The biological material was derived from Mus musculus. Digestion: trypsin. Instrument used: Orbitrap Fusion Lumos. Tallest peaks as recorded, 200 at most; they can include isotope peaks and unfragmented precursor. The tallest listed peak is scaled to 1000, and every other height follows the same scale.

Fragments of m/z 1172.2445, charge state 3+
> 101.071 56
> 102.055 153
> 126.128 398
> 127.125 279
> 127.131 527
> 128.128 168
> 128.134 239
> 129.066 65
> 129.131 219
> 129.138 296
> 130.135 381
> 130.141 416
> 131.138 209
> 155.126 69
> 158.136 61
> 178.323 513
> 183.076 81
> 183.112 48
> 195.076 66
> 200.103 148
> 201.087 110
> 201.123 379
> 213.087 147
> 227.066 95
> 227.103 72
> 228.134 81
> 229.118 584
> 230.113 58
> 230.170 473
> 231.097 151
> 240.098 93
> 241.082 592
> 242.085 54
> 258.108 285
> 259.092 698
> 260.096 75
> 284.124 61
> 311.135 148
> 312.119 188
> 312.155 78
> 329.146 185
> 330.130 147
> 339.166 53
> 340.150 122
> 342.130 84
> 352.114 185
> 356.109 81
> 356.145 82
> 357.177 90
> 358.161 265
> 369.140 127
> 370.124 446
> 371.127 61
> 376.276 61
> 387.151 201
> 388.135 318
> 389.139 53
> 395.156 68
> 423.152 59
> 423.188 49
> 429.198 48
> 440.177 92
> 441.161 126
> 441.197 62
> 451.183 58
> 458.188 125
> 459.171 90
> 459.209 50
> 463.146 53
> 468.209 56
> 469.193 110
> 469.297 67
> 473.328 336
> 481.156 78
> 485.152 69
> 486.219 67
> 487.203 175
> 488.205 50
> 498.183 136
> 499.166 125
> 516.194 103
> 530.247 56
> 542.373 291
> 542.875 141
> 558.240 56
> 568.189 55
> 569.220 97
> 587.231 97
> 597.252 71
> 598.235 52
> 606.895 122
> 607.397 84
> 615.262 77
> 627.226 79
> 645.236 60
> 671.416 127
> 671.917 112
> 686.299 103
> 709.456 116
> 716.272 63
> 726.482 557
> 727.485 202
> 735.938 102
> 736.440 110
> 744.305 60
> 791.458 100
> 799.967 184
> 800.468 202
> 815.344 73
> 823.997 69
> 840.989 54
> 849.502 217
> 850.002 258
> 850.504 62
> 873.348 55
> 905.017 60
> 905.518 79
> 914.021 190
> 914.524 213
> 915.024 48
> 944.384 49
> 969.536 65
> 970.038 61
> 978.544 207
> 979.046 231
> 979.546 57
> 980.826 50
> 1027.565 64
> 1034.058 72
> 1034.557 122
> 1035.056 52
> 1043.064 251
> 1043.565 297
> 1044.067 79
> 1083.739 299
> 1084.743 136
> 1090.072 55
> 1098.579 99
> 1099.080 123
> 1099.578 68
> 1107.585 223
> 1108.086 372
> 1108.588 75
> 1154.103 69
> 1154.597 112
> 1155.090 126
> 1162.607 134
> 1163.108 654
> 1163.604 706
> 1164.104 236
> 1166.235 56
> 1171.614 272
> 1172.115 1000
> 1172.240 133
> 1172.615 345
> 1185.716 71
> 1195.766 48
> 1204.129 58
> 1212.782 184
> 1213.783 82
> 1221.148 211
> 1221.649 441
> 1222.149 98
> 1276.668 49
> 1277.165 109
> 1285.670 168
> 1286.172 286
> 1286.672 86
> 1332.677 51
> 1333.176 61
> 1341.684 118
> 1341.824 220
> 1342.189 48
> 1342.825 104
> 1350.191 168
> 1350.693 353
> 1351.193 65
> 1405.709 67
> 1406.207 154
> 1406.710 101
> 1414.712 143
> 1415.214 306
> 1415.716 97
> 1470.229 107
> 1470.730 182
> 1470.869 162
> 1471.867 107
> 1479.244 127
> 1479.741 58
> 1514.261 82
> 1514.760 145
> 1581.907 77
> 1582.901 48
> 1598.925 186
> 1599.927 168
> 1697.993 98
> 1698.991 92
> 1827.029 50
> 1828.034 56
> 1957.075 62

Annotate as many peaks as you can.
  376.276 y1+ +K[+229.1629]
  473.328 y2+ +P
  726.482 y4+ +PR
  1083.739 y5+ +K[+229.1629]
  542.373 y5++
  1212.782 y6+ +E
  606.895 y6++
  1341.824 y7+ +E
  671.416 y7++
  1470.869 y8+ +E
  735.938 y8++
  1598.925 y9+ +Q
  799.967 y9++
  1697.993 y10+ +V
  849.502 y10++
  1827.029 y11+ +E
  914.021 y11++
  978.544 y12++ +E
  1043.064 y13++ +E
  1107.585 y14++ +E
  1221.148 y16++ +VQ
  1285.670 y17++ +E
  1350.191 y18++ +E
  1414.712 y19++ +E
  1514.261 y21++ +AQ
  709.456 y4-NH3+
  1195.766 y6-NH3+
  1581.907 y9-NH3+
  791.458 y9-NH3++
  840.989 y10-NH3++
  905.017 y11-H2O++
  969.536 y12-H2O++
  1034.058 y13-H2O++
  1034.557 y13-NH3++
  1098.579 y14-H2O++
  1162.607 y15-H2O++
  1163.108 y15-NH3++
  1276.668 y17-H2O++
  1277.165 y17-NH3++
  1341.684 y18-NH3++
  1405.709 y19-H2O++
  1406.207 y19-NH3++
  1470.229 y20-NH3++
  311.135 internal EAQ-H2O
  329.146 internal EAQ
  339.166 internal EVQ-H2O
  340.150 internal EEV-H2O
  357.177 internal EVQ
  358.161 internal EEV
  369.140 internal QEE-H2O
  370.124 internal EEE-H2O
  387.151 internal QEE
  388.135 internal EEE
  458.188 internal EAQE
  486.219 internal EEVQ
  487.203 internal EEEV
  516.194 internal QEEE
  101.071 imm. Q
  102.055 imm. E
  230.170 whole tag
  126.128 reporter ion
  127.125 reporter ion
  127.131 reporter ion
  128.128 reporter ion
  128.134 reporter ion
  129.131 reporter ion
  129.138 reporter ion
  130.135 reporter ion
  130.141 reporter ion
  131.138 reporter ion
  371.127 internal EEE-H2O isotope
  389.139 internal EEE isotope
  488.205 internal EEEV isotope
  542.875 y5++ isotope
  607.397 y6++ isotope
  671.917 y7++ isotope
  727.485 y4+ isotope
  736.440 y8++ isotope
  800.468 y9++ isotope
  850.002 y10++ isotope
  850.504 y10++ 2nd isotope
  905.518 y11-H2O++ isotope
  914.524 y11++ isotope
  915.024 y11++ 2nd isotope
  970.038 y12-H2O++ isotope
  979.046 y12++ isotope
  979.546 y12++ 2nd isotope
  1035.056 y13-NH3++ isotope
  1043.565 y13++ isotope
  1044.067 y13++ 2nd isotope
  1084.743 y5+ isotope
  1099.080 y14-H2O++ isotope
  1099.578 y14-H2O++ 2nd isotope
  1108.086 y14++ isotope
  1108.588 y14++ 2nd isotope
  1163.604 y15-NH3++ isotope
  1164.104 y15-NH3++ 2nd isotope
  1213.783 y6+ isotope
  1221.649 y16++ isotope
  1222.149 y16++ 2nd isotope
  1286.172 y17++ isotope
  1286.672 y17++ 2nd isotope
  1342.189 y18-NH3++ isotope
  1342.825 y7+ isotope
  1350.693 y18++ isotope
  1351.193 y18++ 2nd isotope
  1406.710 y19-NH3++ isotope
  1415.214 y19++ isotope
  1415.716 y19++ 2nd isotope
  1470.730 y20-NH3++ isotope
  1471.867 y8+ isotope
  1514.760 y21++ isotope
  1582.901 y9-NH3+ isotope
  1599.927 y9+ isotope
  1698.991 y10+ isotope
  1828.034 y11+ isotope

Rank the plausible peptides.
[+229.1629]-EEAQEEEVQEEEEVQEEEK[+229.1629]PRPK[+229.1629]
How sure: 0.90
Lower-ranked matches: none

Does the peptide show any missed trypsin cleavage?
There are none.

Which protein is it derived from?
Isoform A6e17 of Troponin T, fast skeletal muscle (Tnnt3, Q9QZ47-6), residues 17 to 39.

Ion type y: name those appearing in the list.
y1, y2, y4, y5, y6, y7, y8, y9, y10, y11, y12, y13, y14, y16, y17, y18, y19 and y21.